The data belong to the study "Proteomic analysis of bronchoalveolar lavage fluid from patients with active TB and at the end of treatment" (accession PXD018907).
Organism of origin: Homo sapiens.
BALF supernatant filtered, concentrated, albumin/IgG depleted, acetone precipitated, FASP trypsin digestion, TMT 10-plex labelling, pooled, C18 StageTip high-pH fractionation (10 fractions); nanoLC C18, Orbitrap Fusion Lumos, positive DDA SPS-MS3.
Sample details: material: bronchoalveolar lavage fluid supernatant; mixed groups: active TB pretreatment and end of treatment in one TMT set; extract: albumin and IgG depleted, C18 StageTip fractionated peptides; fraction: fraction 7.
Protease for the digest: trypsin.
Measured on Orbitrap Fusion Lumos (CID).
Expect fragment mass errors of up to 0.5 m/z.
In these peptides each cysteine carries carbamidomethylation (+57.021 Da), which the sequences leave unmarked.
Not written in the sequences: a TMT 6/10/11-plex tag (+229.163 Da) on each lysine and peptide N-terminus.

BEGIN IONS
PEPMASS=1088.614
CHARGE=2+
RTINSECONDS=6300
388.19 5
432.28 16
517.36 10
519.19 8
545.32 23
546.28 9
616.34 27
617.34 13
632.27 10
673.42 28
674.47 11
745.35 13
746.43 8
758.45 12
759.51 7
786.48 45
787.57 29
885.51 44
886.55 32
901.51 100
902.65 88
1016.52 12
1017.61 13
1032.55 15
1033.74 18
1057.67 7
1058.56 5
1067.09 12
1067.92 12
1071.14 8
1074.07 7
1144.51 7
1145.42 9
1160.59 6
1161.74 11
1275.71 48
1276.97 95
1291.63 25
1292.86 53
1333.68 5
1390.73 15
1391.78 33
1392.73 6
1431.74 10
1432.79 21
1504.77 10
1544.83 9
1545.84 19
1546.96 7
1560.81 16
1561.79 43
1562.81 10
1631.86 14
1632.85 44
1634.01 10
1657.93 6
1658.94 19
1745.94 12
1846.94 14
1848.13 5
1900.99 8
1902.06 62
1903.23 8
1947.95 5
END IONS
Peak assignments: 519.19 y5 | 632.27 y6 +L | 745.35 y7 +I | 901.51 y9 +GV | 1016.52 y10 +D | 1144.51 y11 +Q | 1291.63 y12 +F | 1390.73 y13 +V | 1560.81 y15 +GL | 1631.86 y16 +A | 432.28 b2 +TT | 545.32 b3 +I | 616.34 b4 +A | 673.42 b5 +G | 786.48 b6 +L | 885.51 b7 +V | 1032.55 b8 +F | 1160.59 b9 +Q | 1275.71 b10 +D | 1431.74 b12 +GV | 1544.83 b13 +I | 1657.93 b14 +L | 1900.99 b17 +GAD | 517.36 a3 | 758.45 a6 | 546.28 b3 13C | 617.34 b4 13C | 674.47 b5 13C | 746.43 y7 13C | 787.57 b6 13C | 886.55 b7 13C
Best match: TTIAGLVFQDGVILGADTR, 0.99
Elemental formula: C94[13C]4H163N24[15N]O30
Share of listed intensity explained: 48%
Backbone bonds with an ion: 13 of 18
Protein: Proteasome subunit beta type-10 (PSMB10, P40306)
Residues: 40-58
Species: Homo sapiens
Precursor neutral mass: 2175.213 Da
Order taken from the database: T1-T2, G11-V12, G15-D17, T18-R19